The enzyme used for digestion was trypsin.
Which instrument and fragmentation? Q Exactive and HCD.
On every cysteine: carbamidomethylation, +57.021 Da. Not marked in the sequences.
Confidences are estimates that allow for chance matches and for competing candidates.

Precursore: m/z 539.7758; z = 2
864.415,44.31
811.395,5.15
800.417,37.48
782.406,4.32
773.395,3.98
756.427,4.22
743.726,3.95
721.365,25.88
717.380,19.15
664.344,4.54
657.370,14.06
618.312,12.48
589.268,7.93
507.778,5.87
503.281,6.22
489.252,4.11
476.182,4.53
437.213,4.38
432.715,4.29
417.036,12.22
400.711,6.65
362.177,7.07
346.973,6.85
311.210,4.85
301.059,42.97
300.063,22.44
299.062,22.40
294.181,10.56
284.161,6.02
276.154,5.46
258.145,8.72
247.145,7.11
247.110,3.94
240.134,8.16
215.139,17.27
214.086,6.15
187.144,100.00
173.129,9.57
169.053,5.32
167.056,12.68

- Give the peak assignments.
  {"a2": 187.14, "y7": 864.42, "y7-CH4SO": 800.42, "y6": 717.38, "b2": 215.14, "y5": 618.31, "y2-H2O": 258.15, "b3": 362.18, "y7-CH4SO++": 400.71, "y4": 503.28, "prec-CH4SO++": 507.78, "y2": 276.15, "int M(ox)VDN": 476.18, "y7++": 432.72, "y8++": 489.25, "int M(ox)V": 247.11}

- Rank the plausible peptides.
  1. TIM(ox)VDNIEK (near certain, 99%)

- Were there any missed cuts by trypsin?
  There are none.

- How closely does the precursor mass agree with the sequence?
  Error in ppm: -0.5 (calculated m/z 539.7761).

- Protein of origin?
  Vesicle-associated membrane protein 714 isoform X1 (LOC104237012, A0A1U7XR09, Nicotiana sylvestris), residues 139 to 147 (other genes whose proteins hold it: 2).